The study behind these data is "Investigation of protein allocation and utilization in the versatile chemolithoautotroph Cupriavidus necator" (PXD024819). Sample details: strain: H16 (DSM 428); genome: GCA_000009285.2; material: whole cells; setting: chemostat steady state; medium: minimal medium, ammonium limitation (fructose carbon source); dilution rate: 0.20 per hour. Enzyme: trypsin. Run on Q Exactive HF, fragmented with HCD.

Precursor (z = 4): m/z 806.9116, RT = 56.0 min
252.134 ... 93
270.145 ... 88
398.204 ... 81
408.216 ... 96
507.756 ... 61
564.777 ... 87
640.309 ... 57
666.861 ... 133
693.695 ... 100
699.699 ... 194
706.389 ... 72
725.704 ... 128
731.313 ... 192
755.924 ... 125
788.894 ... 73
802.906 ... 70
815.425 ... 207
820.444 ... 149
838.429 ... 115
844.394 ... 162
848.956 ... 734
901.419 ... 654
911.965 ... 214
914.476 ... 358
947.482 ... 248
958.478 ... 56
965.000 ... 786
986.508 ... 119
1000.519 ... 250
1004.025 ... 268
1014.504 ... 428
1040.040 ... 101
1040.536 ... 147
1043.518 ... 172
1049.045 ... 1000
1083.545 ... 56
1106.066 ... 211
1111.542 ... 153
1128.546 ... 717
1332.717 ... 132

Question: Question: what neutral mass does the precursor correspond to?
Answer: Mass (neutral) 3223.617 Da, computed as (m/z − 1.00728) × 4.

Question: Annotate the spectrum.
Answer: 815.425 is y7 | 408.216 is y7++ | 1043.518 is y9 | 706.389 is y12++ | 755.924 is y13++ | 820.444 is y14++ | 848.956 is y15++ | 914.476 is y16++ | 965.000 is y17++ | 1000.519 is y18++ | 1049.045 is y19++ | 699.699 is y19+++ | 1106.066 is y20++ | 731.313 is b6 | 844.394 is b7 | 901.419 is b8 | 1014.504 is b9 | 507.756 is b9++ | 1128.546 is b10 | 564.777 is b10++ | 1040.040 is y19-H2O++ | 1040.536 is y19-NH3++ | 640.309 is b12-NH3++ | 986.508 is a9 | 252.134 is int PAT-H2O | 270.145 is int PAT

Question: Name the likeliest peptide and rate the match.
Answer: AIRDC(+57.02)DLGLNPATMGEVIRVPMPALTEER (0.99)